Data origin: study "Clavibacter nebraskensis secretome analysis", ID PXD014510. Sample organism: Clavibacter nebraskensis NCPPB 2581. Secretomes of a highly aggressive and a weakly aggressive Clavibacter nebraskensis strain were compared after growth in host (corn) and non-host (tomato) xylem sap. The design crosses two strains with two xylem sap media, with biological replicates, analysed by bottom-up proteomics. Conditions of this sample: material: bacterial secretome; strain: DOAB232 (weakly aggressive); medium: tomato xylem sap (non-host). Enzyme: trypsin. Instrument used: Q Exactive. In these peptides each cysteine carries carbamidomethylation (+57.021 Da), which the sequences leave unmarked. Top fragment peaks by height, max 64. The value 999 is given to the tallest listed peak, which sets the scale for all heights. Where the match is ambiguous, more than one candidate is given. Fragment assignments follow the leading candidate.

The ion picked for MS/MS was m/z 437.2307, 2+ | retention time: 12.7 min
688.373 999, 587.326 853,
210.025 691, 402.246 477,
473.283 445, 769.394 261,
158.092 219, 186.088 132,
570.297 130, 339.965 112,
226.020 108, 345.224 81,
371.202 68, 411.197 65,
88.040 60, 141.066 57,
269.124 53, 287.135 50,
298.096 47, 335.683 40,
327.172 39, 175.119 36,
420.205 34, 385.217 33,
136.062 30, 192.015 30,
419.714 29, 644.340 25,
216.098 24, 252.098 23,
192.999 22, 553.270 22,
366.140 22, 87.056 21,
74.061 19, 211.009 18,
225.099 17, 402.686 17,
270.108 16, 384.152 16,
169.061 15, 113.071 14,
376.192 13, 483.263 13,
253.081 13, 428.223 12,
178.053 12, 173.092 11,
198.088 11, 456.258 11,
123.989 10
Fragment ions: 175.119 is y1 +R; 345.224 is y3 +GL; 402.246 is y4 +G; 473.283 is y5 +A; 587.326 is y6 +N; 688.373 is y7 +T; 186.088 is b2 +NA; 287.135 is b3 +T; 385.217 is y4-NH3; 456.258 is y5-NH3; 570.297 is y6-NH3; 335.683 is y7-H2O++; 371.202 is y8-H2O++; 169.061 is b2-NH3; 269.124 is b3-H2O; 270.108 is b3-NH3; 384.152 is b4-NH3; 87.056 is a1; 158.092 is a2; 428.223 is p-H2O++; 173.092 is int(AT); 198.088 is int(TN-H2O); 216.098 is int(TN); 74.061 is imm T
Ranked matches:
  NATNAGGLR	near certain, 99%
Calculated monoisotopic mass: 872.4464 Da; Error: +0.5 ppm; From protein: Hypothetical secreted protein (CMN_00874, A0AAI9EJT8); Organism: Clavibacter nebraskensis; Neutral mass: 872.447 Da; Residues whose order the peaks leave open: N1-A2, G7-L8